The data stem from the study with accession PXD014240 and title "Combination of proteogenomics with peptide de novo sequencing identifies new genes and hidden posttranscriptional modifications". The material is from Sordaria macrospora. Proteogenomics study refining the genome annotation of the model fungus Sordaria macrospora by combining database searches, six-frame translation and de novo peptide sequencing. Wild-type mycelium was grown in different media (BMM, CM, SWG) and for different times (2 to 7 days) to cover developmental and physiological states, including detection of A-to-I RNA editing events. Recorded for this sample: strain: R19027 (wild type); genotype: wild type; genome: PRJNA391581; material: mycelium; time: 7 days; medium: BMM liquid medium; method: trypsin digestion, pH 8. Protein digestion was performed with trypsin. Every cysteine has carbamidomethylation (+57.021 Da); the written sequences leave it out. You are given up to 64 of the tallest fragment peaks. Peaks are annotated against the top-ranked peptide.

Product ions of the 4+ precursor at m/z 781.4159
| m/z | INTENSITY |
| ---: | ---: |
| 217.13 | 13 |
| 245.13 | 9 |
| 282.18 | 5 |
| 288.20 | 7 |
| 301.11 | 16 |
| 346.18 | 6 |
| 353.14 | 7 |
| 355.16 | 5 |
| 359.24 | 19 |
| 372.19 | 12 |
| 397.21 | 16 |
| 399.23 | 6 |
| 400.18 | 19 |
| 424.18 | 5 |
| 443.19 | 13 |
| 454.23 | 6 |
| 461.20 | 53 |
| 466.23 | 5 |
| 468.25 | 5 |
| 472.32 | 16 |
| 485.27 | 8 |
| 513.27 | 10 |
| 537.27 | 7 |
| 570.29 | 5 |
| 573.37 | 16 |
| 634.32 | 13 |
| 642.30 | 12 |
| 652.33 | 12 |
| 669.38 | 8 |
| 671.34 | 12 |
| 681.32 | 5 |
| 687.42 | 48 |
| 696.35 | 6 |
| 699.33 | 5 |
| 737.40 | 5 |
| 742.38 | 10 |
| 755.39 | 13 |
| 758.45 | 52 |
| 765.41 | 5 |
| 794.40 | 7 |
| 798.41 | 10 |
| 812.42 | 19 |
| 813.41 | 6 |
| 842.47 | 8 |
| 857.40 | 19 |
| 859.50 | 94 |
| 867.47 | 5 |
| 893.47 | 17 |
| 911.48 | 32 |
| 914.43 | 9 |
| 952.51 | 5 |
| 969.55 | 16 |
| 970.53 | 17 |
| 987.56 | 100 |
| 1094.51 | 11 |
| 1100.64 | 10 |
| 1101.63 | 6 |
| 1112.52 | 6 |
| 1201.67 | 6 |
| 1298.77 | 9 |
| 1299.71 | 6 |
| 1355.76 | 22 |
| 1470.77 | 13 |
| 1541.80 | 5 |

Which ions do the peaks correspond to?
217.13 -> int(PF-CO), 245.13 -> int(PF), 282.18 -> int(PIA), 288.20 -> y2, 301.11 -> b4, 346.18 -> int(PFT), 359.24 -> y3, 372.19 -> a5, 397.21 -> int(DPIA), 399.23 -> int(ADVI), 400.18 -> b5, 454.23 -> int(PIADG), 461.20 -> int(PFTD), 472.32 -> y4, 485.27 -> y9-H2O 2+, 513.27 -> b6, 573.37 -> y5, 642.30 -> b7, 669.38 -> y13-H2O 2+, 671.34 -> int(PFTDPI), 687.42 -> y6, 755.39 -> b8, 758.45 -> y7, 794.40 -> b9-H2O, 812.42 -> b9, 842.47 -> y8-NH3, 859.50 -> y8, 893.47 -> b10-H2O, 911.48 -> b10, 969.55 -> y9-H2O, 970.53 -> y9-NH3, 987.56 -> y9, 1100.64 -> y10, 1355.76 -> y13

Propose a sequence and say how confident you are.
GGADVIELGVPFTDPIADGPTIQTANTIALR
Reliability: 0.99
Other contenders: nothing close

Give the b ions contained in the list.
b4, b5, b6, b7, b8, b9 and b10.

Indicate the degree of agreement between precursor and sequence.
Computed m/z 781.4147, giving +1.6 ppm error.

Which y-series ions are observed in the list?
y2, y3, y4, y5, y6, y7, y8, y9, y10 and y13.